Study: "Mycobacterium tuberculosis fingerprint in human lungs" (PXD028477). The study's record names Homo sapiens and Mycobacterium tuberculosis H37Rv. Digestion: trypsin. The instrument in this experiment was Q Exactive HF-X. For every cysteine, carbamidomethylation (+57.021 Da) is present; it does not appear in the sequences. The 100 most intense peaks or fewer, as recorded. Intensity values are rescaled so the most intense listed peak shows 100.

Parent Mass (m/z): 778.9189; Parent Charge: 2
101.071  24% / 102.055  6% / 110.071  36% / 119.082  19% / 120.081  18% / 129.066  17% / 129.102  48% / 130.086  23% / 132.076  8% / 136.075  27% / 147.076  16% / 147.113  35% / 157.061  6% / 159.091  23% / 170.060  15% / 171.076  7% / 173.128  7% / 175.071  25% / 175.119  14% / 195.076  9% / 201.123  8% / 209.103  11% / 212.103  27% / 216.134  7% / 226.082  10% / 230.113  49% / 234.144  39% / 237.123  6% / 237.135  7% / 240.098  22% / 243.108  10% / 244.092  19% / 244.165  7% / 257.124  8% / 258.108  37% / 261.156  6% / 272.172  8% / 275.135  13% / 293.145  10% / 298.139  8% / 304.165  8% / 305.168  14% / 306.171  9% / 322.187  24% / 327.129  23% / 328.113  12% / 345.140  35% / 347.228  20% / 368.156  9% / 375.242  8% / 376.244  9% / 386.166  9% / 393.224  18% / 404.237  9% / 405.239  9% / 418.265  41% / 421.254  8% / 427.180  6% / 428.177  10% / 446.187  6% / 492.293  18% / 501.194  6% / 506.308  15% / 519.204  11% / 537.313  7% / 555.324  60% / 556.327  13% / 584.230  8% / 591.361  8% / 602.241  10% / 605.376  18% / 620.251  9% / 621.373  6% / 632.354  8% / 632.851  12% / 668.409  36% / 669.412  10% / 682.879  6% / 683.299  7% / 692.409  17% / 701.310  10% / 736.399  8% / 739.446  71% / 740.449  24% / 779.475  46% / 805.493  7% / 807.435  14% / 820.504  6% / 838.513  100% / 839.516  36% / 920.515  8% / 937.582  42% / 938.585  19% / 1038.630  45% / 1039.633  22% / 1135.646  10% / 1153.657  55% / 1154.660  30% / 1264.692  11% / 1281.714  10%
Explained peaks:
101.07 imm Q
110.07 imm H
129.10 y1-H2O
130.09 y1-NH3
147.08 a2
147.11 y1
157.06 b2-H2O
173.13 internal TV-CO
175.07 b2
201.12 internal TV
209.10 internal HA
212.10 internal TQ-H2O
216.13 y2-H2O
230.11 internal TQ
234.14 y2
244.09 internal QD
258.11 b3-H2O
322.19 internal ALH
327.13 internal TQD-H2O
345.14 internal TQD
347.23 y3
386.17 b4-H2O
393.22 internal ALHA
418.27 y4
421.25 internal VALH
446.19 internal TQDT
501.19 b5-H2O
519.20 b5
537.31 y5-H2O
555.32 y5
556.33 y5 isotope
602.24 b6-H2O
620.25 b6
632.35 y12-H2O^2
632.85 y12-NH3^2
668.41 y6
669.41 y6 isotope
682.88 y13-H2O^2
701.31 b7-H2O
739.45 y7
740.45 y7 isotope
820.50 y8-H2O
838.51 y8
839.52 y8 isotope
937.58 y9
938.59 y9 isotope
1038.63 y10
1039.63 y10 isotope
1135.65 y11-H2O
1153.66 y11
1154.66 y11 isotope
1264.69 y12-NH3
1281.71 y12
Leading candidate: SSTQDTVVALHALSK, high, 99%
Chemical formula: C66H113N19O24 | Error: +1.7 ppm | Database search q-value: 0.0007 | Protein's organism: Homo sapiens | Measured neutral mass: 1555.823 Da